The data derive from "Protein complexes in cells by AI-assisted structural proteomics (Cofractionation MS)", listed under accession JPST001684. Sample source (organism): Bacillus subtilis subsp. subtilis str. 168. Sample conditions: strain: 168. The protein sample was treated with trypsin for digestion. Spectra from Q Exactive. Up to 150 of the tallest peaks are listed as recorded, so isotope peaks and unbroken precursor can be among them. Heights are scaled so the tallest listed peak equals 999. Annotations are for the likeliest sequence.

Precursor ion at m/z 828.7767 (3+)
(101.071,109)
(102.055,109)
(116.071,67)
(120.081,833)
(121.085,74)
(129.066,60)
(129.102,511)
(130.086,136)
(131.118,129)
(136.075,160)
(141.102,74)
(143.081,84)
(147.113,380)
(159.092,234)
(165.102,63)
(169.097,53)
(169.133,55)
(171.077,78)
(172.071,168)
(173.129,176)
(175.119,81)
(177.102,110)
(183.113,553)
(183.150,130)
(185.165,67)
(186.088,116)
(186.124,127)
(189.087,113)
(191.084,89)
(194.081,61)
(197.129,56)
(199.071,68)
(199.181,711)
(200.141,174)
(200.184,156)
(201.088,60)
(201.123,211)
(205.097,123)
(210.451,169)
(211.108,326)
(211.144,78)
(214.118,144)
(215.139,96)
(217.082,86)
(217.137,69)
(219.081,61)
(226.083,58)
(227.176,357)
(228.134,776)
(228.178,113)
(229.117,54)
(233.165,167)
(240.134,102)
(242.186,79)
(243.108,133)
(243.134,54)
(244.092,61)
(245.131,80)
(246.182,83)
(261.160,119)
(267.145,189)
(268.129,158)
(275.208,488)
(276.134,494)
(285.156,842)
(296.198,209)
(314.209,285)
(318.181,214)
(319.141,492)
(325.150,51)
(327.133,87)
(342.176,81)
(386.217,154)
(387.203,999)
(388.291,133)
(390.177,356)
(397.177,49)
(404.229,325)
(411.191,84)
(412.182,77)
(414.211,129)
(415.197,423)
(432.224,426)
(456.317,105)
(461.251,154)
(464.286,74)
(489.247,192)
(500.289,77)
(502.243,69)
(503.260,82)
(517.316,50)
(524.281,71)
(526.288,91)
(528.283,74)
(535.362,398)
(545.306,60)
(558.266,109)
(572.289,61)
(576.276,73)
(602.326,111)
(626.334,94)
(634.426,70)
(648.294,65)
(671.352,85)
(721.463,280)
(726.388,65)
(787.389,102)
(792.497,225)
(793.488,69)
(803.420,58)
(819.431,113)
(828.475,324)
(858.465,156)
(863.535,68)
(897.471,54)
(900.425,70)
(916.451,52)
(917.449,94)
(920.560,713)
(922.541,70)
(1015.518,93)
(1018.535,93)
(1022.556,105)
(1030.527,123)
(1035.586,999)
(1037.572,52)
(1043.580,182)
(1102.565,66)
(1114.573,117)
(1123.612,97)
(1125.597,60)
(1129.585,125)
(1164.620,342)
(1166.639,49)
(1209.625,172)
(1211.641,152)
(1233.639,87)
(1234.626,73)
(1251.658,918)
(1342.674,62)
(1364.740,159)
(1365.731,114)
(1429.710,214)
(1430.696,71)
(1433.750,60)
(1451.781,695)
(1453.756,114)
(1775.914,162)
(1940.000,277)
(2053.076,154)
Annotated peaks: 147.113: y1 | 275.208: y2 | 388.291: y3 | 535.362: y4 | 634.426: y5 | 721.463: y6 | 792.497: y7 | 863.535: y8 | 920.560: y9 | 1035.586: y10 | 1164.620: y11 | 1251.658: y12 | 626.334: y12(2+) | 1364.740: y13 | 1451.781: y14 | 726.388: y14(2+) | 1940.000: y18 | 2053.076: y19 | 228.134: b2 | 285.156: b3 | 432.224: b4 | 545.306: b5 | 129.102: y1-18 | 130.086: y1-17 | 1234.626: y12-17 | 1433.750: y14-18 | 1775.914: y17-17 | 1018.535: y19-17(2+) | 211.108: b2-17 | 267.145: b3-18 | 268.129: b3-17 | 414.211: b4-18 | 415.197: b4-17 | 528.283: b5-17 | 803.420: b7-17 | 917.449: b8-17 | 1102.565: b10-18 | 200.141: a2 | 404.229: a4 | 517.316: a5 | 129.066: int. GA | 143.081: int. AA | 172.071: int. NG | 173.129: int. SL-28 | 177.102: int. GF-28 | 183.113: int. SL-18 | 186.124: int. NV-28 | 189.087: int. SE-28 | 199.071: int. SE-18 | 201.123: int. SL | 205.097: int. GF | 214.118: int. NV | 217.082: int. SE | 233.165: int. FI-28 | 242.186: int. IK | 243.108: int. QN | 244.092: int. N(deam)GA | 261.160: int. FI | 276.134: int. FQ | 318.181: int. GFI | 319.141: int. NGF | 342.176: int. QNV | 390.177: int. FQN | 489.247: int. FQNV | 503.260: int. IFQN | 101.071: Q immonium | 102.055: E immonium | 120.081: F immonium | 121.085: F immonium 13C
What it could be:
  LNGFIFQNVSLSEN(deam)GAASVFIKK (firm, 99%)
PTMs: deamidation on N14 | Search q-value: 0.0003 | Order not fixed by the main ion series: L1-N2, F6-V9